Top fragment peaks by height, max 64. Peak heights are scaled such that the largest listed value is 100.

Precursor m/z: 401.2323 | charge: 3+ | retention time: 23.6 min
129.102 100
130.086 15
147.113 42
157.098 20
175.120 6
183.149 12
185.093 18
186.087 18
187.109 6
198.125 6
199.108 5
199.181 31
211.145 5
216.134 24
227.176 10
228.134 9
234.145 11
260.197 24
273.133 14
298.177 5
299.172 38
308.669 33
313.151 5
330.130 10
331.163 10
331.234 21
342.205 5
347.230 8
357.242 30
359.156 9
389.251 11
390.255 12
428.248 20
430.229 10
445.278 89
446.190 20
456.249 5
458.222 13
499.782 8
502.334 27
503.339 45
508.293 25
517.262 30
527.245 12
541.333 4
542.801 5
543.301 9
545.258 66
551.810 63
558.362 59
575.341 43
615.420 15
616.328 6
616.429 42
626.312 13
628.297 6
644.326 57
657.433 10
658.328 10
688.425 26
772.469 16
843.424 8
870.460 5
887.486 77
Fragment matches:
147.113 → y1 +K
260.197 → y2 +L
331.234 → y3 +A
445.278 → y4 +N
558.362 → y5 +L
657.433 → y6 +V
887.486 → y8 +DD
508.293 → y9++ +K
551.810 → y10++ +S
187.109 → b2 +VS
430.229 → b4 +KD
545.258 → b5 +D
273.133 → b5++
644.326 → b6 +V
129.102 → y1-H2O
130.086 → y1-NH3
428.248 → y4-NH3
541.333 → y5-NH3
870.460 → y8-NH3
499.782 → y9-NH3++
542.801 → y10-H2O++
543.301 → y10-NH3++
298.177 → b3-NH3
527.245 → b5-H2O
626.312 → b6-H2O
517.262 → a5
616.328 → a6
186.087 → internal-NA
198.125 → internal-SK-H2O
216.134 → internal-SK
228.134 → internal-LN
299.172 → internal-LNA
313.151 → internal-SKD-H2O
330.130 → internal-DDV
331.163 → internal-SKD
359.156 → internal-KDD
446.190 → internal-SKDD
458.222 → internal-KDDV
Top hit: VSKDDVLNALK, probability 99%
PTMs: none
Theoretical neutral mass: 1200.6714 Da
Bonds covered: 10 of 10
Protein match: MIP18 family-like domain-containing protein (MMP1615, Q6LWU1)
Protein positions: 2-12
Organism: Methanococcus maripaludis
Observed mass: 1200.675 Da

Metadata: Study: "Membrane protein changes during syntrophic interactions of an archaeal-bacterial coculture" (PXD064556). Species in the dataset: Nitratidesulfovibrio vulgaris str. Hildenborough and Methanococcus maripaludis S2. Experimental condition: treatment: monoculture; material: whole cells; medium: CCMA medium, anaerobic, 37 °C; time: stationary phase. Proteolytic enzyme: trypsin. Instrument and fragmentation method: Orbitrap Exploris 480, HCD.